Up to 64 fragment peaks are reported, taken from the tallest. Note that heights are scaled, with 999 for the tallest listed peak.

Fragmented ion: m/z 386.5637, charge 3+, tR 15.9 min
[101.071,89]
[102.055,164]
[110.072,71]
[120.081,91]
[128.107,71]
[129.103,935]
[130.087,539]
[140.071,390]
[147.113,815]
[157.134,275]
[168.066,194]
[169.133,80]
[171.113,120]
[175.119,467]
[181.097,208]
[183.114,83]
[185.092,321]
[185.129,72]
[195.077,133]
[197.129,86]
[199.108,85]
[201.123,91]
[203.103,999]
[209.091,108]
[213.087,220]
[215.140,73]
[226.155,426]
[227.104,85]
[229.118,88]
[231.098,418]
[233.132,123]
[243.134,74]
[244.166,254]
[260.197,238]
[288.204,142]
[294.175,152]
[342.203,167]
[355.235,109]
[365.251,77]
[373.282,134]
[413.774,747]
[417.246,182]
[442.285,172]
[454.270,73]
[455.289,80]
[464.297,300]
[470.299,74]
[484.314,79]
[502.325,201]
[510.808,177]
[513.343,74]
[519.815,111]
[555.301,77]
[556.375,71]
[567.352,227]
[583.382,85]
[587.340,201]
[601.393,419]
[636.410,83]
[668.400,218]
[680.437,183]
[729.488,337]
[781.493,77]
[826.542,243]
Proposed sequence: TETPKVELIK, 99%
PTMs: none
Chemical formula: C52H92N12O17
Calculated mass: 1156.6703 Da
Precursor error: -0.9 ppm
Intensity explained: 66%
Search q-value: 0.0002
From protein: ParB family protein (VC_A1114, Q9KKJ3)
Protein positions: 278-287
Species: Vibrio cholerae
Ions assigned: immonium E at 102.055 | y1-H2O+ at 129.103 | y1-NH3+ at 130.087 | y1+ at 147.113 | internal TP-CO at 171.113 | internal TP-H2O at 181.097 | internal TP at 199.108 | internal VE-CO at 201.123 | a2+ at 203.103 | b2-H2O+ at 213.087 | internal EL-CO at 215.140 | internal PK at 226.155 | internal VE at 229.118 | b2+ at 231.098 | internal EL at 243.134 | y2+ at 260.197 | internal VEL at 342.203 | y6++ at 365.251 | y3+ at 373.282 | y7++ at 413.774 | internal PKVE at 454.270 | y8-H2O++ at 455.289 | y8++ at 464.297 | internal KVEL at 470.299 | y4-H2O+ at 484.314 | y4+ at 502.325 | y9-H2O++ at 519.815 | internal PKVEL at 567.352 | y5-H2O+ at 583.382 | y5+ at 601.393 | internal PKVELI at 680.437 | y6+ at 729.488 | y7+ at 826.542

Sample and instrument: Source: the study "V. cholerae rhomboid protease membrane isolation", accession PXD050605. The sample was taken from Vibrio cholerae O1 biovar El Tor str. N16961. Recorded for this sample: strain: N16961; material: membrane fraction; fraction: gel band 10. Peptides were generated by digestion with trypsin. What were the spectra measured on? Orbitrap Fusion Lumos.